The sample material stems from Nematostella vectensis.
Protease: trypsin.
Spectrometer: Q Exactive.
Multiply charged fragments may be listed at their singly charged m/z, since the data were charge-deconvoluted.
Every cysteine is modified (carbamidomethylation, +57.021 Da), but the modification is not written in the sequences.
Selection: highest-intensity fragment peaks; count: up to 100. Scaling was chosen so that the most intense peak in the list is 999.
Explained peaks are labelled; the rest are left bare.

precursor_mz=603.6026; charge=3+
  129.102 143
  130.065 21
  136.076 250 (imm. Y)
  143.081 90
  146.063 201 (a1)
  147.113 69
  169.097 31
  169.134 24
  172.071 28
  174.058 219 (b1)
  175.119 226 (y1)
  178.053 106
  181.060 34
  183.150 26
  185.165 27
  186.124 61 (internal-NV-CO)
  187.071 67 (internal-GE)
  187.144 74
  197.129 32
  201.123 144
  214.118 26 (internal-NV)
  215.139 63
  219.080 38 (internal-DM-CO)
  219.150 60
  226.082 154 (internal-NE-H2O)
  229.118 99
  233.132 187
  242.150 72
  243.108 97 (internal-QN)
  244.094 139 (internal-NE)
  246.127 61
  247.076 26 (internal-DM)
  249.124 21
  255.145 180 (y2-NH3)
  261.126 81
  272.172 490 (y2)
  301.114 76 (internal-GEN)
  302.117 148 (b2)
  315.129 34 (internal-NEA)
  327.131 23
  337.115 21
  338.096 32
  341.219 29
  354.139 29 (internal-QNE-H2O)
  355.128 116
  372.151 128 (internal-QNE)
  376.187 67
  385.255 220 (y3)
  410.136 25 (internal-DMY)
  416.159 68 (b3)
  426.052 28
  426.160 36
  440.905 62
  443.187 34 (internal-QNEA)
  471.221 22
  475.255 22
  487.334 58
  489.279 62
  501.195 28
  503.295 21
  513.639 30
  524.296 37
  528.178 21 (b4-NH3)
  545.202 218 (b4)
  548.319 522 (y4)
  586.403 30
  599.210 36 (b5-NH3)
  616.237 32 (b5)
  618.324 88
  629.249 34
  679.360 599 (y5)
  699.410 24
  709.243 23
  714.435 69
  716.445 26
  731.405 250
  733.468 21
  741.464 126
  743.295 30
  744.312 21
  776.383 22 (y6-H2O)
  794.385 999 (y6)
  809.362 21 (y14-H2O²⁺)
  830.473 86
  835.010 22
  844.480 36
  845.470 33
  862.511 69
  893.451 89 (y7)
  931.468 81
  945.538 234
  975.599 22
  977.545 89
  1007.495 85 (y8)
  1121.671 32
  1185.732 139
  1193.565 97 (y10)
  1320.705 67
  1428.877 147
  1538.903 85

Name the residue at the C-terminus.
R, arginine.

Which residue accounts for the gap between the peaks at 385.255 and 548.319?
The gap amounts to 163.064; the matching residue is tyrosine (Y) at residue mass 163.063.

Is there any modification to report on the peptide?
Yes; acetylation on the N-terminus.

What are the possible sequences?
(+42.01)-MQNEAGENVDMYIPR (confidence 99%)

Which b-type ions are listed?
b1, b2, b3, b4 and b5.

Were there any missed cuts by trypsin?
Zero missed sites.

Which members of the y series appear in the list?
y1, y2, y3, y4, y5, y6, y7, y8 and y10.

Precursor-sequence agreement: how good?
From the calculated m/z, 603.6029, an error of -0.5 ppm follows.